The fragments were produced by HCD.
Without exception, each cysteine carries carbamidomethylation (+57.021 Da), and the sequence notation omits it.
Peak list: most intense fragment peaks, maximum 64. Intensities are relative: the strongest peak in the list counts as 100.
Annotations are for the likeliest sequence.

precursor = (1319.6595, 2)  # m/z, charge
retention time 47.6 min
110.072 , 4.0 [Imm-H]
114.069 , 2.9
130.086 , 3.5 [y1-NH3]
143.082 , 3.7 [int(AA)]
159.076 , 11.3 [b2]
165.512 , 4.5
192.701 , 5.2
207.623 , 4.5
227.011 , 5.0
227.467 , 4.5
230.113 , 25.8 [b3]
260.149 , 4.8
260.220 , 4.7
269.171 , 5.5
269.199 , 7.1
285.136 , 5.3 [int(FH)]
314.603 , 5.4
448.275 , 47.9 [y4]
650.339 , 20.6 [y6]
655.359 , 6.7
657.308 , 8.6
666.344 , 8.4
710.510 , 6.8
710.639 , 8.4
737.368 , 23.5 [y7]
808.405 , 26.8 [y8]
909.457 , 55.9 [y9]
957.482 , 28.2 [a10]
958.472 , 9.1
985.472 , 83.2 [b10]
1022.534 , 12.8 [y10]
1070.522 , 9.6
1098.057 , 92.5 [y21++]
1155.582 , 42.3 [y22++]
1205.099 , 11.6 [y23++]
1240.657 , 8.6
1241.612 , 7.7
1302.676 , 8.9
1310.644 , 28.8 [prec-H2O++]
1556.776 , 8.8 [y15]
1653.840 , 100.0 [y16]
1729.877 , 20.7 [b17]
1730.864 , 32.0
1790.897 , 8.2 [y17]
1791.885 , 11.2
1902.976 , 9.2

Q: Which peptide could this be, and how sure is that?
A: SAAVN(+0.98)GLSFHPSGNYLITASSDSTLK
Probability correct: 99%

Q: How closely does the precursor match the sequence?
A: That is an error of +4.6 ppm, since the calculated m/z is 1319.6534.

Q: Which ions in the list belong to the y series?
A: y4, y6, y7, y8, y9, y10, y15, y16, y17, y21, y22 and y23.

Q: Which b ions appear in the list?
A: b2, b3, b10 and b17.